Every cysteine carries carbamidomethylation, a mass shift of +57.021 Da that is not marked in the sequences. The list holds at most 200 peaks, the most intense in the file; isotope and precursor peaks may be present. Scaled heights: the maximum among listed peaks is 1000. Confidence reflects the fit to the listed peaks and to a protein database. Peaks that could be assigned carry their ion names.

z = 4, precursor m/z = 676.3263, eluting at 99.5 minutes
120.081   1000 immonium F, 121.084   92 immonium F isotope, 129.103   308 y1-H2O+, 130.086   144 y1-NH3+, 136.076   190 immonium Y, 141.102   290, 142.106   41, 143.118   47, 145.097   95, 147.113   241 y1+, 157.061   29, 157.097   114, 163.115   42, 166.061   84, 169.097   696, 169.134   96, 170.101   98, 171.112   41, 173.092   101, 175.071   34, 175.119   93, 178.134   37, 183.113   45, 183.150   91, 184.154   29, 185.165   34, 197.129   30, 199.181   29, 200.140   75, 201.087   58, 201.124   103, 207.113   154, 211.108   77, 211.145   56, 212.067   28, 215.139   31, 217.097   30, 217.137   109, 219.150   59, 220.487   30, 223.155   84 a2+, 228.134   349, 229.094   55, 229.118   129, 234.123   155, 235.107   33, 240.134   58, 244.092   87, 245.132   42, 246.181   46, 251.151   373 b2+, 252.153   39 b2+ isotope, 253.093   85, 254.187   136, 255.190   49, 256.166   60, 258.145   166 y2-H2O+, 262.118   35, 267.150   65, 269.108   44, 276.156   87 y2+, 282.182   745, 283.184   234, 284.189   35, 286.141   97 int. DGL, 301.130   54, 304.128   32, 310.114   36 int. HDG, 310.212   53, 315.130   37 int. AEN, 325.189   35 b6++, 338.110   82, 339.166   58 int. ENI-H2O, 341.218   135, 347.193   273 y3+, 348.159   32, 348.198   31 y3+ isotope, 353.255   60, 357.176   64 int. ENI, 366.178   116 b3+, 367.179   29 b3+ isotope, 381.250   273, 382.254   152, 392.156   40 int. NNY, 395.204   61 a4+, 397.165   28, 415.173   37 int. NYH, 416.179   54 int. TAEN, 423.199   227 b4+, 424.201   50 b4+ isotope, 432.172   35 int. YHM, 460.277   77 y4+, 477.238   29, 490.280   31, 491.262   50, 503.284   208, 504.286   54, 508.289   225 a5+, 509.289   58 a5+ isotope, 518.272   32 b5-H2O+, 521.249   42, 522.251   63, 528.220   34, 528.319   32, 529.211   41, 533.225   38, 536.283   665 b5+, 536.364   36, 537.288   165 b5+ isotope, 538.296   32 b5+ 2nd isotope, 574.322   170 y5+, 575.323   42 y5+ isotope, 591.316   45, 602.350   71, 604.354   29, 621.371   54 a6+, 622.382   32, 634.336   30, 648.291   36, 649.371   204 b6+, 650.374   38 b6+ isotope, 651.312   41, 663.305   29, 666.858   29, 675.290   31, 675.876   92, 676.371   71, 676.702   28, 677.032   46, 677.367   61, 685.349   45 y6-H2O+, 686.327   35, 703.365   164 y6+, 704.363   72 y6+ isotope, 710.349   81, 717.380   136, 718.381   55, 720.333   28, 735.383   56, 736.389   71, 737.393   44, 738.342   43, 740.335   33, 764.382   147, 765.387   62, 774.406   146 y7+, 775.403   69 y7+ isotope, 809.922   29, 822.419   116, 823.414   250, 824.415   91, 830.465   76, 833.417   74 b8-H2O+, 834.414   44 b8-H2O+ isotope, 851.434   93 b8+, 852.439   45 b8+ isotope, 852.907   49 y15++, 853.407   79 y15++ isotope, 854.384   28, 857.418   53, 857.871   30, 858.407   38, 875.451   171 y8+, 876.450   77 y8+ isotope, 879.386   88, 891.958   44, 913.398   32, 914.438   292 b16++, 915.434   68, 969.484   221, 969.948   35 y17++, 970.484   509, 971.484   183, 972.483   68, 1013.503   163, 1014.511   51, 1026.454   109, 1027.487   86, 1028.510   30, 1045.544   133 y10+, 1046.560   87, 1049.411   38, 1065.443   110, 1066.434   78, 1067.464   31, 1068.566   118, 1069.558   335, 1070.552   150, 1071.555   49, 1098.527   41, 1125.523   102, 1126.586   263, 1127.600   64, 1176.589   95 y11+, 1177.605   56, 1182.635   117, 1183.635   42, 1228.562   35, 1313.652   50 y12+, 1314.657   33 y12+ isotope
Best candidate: LHDGLIDSFNNYHMGITAENIAEK
ID confidence: secure, 99%
Lower-ranked matches: -
Mods: none
Order not shown by the fragments: L1-H2, N10-Y12, G15-I16

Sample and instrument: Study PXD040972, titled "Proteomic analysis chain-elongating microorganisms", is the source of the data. A chain-elongating enrichment culture dominated by Clostridium kluyveri was grown in batch bioreactors with ethanol as the only substrate (or with added acetate or butyrate) to test whether the catabolic stoichiometry shifts, for example to direct ethanol-to-hexanoate conversion. Whole-cell shotgun proteomics compared biomass from the inoculum with samples taken at the start of later metabolic phases of the ethanol-only batch, each injected in technical replicate. Sample conditions: organism: Clostridium kluyveri-dominated enrichment culture; material: cell pellet; medium: mineral medium. The protein sample was treated with trypsin for digestion. Data were collected with HCD fragmentation on Q Exactive.